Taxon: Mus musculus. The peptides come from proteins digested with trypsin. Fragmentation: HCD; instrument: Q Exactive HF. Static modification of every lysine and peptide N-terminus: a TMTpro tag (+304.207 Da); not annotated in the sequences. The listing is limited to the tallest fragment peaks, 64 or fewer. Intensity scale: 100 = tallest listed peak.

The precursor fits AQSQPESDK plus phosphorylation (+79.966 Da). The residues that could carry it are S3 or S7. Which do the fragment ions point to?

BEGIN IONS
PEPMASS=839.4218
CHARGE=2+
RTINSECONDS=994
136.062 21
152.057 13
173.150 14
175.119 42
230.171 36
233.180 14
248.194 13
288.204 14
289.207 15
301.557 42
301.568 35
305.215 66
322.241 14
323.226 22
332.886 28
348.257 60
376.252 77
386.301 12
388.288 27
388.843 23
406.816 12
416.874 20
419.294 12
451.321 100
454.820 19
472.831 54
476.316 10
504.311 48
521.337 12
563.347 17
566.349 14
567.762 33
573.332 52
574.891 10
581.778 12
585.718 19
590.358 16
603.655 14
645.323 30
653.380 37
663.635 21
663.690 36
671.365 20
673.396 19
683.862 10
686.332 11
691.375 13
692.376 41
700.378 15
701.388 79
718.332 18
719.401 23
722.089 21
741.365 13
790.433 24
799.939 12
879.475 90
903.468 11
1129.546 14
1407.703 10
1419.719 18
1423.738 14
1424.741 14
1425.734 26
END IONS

The fragment evidence, y3 at 653.380 and y5 at 879.475, agrees with S3 but not with S7. Site: S3. Peptide: AQS(ph)QPESDK.

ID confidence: 0.99
Ions assigned: 305.215 = whole tag; 348.257 = a1; 376.252 = b1; 451.321 = y1; 476.316 = a2; 504.311 = b2; 566.349 = y2; 573.332 = b3-H3PO4; 653.380 = y3; 701.388 = b4-H3PO4; 790.433 = parent-H3PO4++; 879.475 = y5; 1129.546 = b8-H3PO4